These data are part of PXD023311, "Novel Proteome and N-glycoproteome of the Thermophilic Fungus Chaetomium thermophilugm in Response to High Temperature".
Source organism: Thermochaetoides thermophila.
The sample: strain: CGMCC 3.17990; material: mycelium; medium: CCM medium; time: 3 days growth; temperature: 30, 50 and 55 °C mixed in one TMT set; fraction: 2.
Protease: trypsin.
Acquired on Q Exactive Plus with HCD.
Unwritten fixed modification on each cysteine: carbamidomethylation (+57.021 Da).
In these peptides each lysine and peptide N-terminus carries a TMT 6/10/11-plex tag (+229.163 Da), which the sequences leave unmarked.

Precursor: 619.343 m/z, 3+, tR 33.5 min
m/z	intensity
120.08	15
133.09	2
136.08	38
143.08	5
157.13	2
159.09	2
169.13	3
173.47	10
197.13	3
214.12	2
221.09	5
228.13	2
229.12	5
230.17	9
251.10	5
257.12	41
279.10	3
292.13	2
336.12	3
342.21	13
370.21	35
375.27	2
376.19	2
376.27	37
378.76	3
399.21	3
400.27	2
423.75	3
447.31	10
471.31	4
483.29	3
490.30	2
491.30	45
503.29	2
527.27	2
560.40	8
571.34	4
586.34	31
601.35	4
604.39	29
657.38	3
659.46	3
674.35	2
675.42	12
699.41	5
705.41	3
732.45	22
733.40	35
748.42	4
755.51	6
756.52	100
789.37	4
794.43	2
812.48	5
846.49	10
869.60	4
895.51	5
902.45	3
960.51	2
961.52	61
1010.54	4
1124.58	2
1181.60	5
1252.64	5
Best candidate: GLAN(+0.98)FLDYGAIDK - near certain
Mods: deamidation on N4
Chemical formula: C80[13C]8H136N16[15N]2O25
Calculated mass: 1855.0133 Da
Intensity explained: 56%
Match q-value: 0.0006
From protein: Elongation factor Tu (CTHT_0065730, G0SGB5)
Order not shown by the fragments: G1-L2
Matched peaks: imm. F = 120.08; imm. Y = 136.08; int. YG = 221.09; int. LD = 229.12; intact tag = 230.17; int. DY-CO = 251.10; int. DY = 279.10; int. YGA = 292.13; int. DYG = 336.12; int. N(+0.98)FL = 376.19; y1 = 376.27; b2 = 400.27; b3 = 471.31; y2 = 491.30; b4 = 586.34; y3 = 604.39; y4 = 675.42; a5 = 705.41; y5 = 732.45; b5 = 733.40; b6 = 846.49; y6 = 895.51; b7 = 961.52; y7 = 1010.54; b8 = 1124.58; b9 = 1181.60; b10 = 1252.64